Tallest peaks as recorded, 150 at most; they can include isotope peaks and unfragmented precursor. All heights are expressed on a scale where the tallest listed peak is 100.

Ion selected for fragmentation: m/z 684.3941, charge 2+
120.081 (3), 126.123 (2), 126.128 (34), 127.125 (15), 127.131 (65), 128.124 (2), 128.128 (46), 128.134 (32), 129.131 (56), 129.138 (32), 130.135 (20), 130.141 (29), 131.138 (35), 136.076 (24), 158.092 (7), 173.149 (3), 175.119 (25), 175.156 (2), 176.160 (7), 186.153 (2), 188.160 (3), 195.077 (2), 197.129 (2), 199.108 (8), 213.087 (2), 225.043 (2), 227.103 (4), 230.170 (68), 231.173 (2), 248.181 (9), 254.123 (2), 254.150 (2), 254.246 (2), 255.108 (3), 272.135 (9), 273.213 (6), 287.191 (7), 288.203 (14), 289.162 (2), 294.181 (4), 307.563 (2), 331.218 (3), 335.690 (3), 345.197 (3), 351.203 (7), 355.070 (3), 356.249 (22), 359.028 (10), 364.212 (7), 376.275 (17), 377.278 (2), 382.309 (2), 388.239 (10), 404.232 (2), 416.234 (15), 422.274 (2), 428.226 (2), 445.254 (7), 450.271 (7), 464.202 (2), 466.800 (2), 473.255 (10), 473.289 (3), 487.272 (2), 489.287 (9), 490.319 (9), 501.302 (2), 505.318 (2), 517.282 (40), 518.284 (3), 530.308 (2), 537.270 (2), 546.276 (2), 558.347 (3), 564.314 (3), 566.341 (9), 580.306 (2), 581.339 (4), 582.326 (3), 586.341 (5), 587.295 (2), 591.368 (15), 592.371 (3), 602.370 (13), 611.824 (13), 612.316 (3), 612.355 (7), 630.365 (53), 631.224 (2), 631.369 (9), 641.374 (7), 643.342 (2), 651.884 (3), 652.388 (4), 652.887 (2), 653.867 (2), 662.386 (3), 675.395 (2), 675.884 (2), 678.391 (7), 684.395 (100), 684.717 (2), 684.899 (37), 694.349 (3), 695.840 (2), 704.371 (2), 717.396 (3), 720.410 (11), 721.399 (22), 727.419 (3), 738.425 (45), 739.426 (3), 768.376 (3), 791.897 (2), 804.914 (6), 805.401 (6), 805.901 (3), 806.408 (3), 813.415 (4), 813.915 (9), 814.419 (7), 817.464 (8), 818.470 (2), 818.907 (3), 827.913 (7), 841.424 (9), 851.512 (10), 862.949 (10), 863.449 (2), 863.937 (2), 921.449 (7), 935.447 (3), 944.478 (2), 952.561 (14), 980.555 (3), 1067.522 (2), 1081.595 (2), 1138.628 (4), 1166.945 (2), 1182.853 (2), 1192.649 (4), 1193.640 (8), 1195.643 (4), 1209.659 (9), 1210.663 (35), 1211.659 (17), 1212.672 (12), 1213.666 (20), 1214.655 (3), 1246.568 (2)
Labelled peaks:
ion	m/z
y1 +R	175.119
y2 +N	289.162
y4 +GV	445.254
y6 +PV	641.374
y7 +P	738.425
y8 +L	851.512
y9 +T	952.561
y10 +E	1081.595
b1 +[+229.1629]-G	287.191
b2 +E	416.234
b3 +T	517.282
b4 +L	630.365
b5 +P	727.419
b8 +PVG	980.555
y1-NH3	158.092
y2-NH3	272.135
y4-NH3	428.226
y7-NH3	721.399
b4-H2O	612.355
a2	388.239
a3	489.287
a4	602.370
parent-H2O++	675.395
parent-NH3++	675.884
parent++	684.395
int PVG	254.150
int PPV	294.181
int PPVG	351.203
int PPVGV	450.271
int PPVGVN	564.314
whole tag	230.170
reporter	126.123
reporter	126.128
reporter	127.125
reporter	127.131
reporter	128.124
reporter	128.128
reporter	128.134
reporter	129.131
reporter	129.138
reporter	130.135
reporter	130.141
reporter	131.138
whole tag isotope	231.173
b3 isotope	518.284
b4 isotope	631.369
parent++ isotope	684.899
y7 isotope	739.426
Rank 1: [+229.1629]-GETLPPVGVNR
ID confidence: near certain
Not ruled out: n/a
Intensity explained: 63%
Neutral mass: 1366.774 Da
Order taken from the database: P6-V7

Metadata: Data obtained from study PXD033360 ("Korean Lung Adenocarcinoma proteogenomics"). The sample was obtained from Homo sapiens. Sample conditions: material: lung tissue; clinical group: never-smoker lung adenocarcinoma without EGFR or ALK alteration; extract: tryptic peptides, high-pH reversed-phase fraction, global proteome; fraction: 8. Digested with trypsin. These are HCD spectra acquired on Q Exactive.